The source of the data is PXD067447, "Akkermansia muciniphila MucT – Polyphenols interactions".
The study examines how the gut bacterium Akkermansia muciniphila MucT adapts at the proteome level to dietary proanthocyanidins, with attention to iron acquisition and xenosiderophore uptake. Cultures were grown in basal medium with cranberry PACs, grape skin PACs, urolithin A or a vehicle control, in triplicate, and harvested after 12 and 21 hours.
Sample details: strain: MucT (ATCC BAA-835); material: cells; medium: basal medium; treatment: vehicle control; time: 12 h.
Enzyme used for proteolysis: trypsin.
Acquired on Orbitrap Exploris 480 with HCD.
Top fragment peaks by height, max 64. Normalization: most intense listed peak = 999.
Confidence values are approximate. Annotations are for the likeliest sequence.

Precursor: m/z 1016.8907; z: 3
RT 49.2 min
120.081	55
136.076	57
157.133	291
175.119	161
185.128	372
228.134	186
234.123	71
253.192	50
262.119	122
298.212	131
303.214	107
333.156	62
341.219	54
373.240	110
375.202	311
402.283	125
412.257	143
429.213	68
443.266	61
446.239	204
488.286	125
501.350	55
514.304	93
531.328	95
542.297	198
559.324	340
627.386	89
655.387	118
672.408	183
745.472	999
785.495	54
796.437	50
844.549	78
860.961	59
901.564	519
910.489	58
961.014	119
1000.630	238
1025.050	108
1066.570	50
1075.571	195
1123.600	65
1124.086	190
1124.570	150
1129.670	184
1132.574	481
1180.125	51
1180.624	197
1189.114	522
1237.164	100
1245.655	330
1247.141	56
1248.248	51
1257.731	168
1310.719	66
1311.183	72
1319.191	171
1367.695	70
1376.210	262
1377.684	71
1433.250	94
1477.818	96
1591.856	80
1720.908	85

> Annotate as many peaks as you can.
m/z 175.119: y1 +R
m/z 303.214: y2 +K
m/z 402.283: y3 +V
m/z 501.350: y4 +V
m/z 745.472: y6 +PF
m/z 373.240: y6^2
m/z 844.549: y7 +V
m/z 901.564: y8 +G
m/z 1000.630: y9 +V
m/z 1129.670: y10 +E
m/z 1257.731: y11 +Q
m/z 1477.818: y13 +GY
m/z 1591.856: y14 +N
m/z 796.437: y14^2
m/z 1720.908: y15 +E
m/z 860.961: y15^2
m/z 910.489: y16^2 +V
m/z 961.014: y17^2 +T
m/z 1025.050: y18^2 +Q
m/z 1075.571: y19^2 +T
m/z 1132.574: y20^2 +N
m/z 1319.191: y23^2 +FLL
m/z 1376.210: y24^2 +N
m/z 185.128: b2 +AL
m/z 298.212: b3 +I
m/z 412.257: b4 +N
m/z 559.324: b5 +F
m/z 672.408: b6 +L
m/z 785.495: b7 +L
m/z 1066.570: y19-H2O^2
m/z 1124.086: y20-NH3^2
m/z 1180.125: y21-H2O^2
m/z 1180.624: y21-NH3^2
m/z 1237.164: y22-NH3^2
m/z 542.297: b5-NH3
m/z 655.387: b6-NH3
m/z 157.133: a2
m/z 531.328: a5
m/z 228.134: int IN
m/z 234.123: int NF-CO
m/z 262.119: int NF
m/z 341.219: int LIN
m/z 375.202: int INF
m/z 443.266: int VPFV
m/z 488.286: int LINF
m/z 120.081: F immonium
m/z 136.076: Y immonium

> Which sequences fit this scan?
ALINFLLNTQTVENGYQEVGVPFVVKR 0.99

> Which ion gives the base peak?
That peak, m/z 745.472, is y6: the last 6 residues (PFVVKR), charge 1+.